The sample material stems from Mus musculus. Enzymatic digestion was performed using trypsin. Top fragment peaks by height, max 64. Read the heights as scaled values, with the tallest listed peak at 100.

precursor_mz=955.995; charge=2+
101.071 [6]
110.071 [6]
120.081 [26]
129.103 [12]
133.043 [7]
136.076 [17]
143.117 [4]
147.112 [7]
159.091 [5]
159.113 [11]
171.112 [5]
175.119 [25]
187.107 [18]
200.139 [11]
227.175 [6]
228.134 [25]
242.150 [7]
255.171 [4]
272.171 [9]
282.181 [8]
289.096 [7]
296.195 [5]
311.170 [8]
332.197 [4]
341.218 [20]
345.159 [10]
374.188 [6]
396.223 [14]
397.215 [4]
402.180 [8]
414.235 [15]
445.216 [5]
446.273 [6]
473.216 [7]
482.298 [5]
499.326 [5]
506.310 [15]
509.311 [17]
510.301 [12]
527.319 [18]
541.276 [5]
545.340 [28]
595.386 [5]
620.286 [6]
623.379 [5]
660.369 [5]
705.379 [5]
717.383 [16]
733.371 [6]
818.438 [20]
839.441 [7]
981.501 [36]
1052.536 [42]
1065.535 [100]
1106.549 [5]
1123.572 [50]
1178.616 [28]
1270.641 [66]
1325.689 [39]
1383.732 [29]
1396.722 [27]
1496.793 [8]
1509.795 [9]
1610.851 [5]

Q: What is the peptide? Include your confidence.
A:
- LGAC(cam)LAFLPEAFDFIAR (confidence 99%)

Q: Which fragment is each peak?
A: F immonium = 120.081, C(cam) immonium = 133.043, a2 = 143.117, b2 = 171.112, y1 = 175.119, b3 = 242.150, int(GAC(cam)) = 289.096, int(LAF) = 332.197, int(AC(cam)L) = 345.159, a4 = 374.188, b4 = 402.180, y4 = 506.310, a7 = 705.379, b7 = 733.371, y7 = 839.441, y9 = 1065.535, y10 = 1178.616, y11 = 1325.689, y12 = 1396.722, y13 = 1509.795
Probable co-eluting peptide: SVINLLFAAYTGDVSALR/2 at m/z 955.52, with b2 = 187.107, b4 = 414.235, y4 = 446.273, b5 = 527.319, y5 = 545.340, y6 = 660.369, y7 = 717.383, y8 = 818.438, y9 = 981.501, y10 = 1052.536, y11 = 1123.572, y12 = 1270.641, y13 = 1383.732, y15 = 1610.851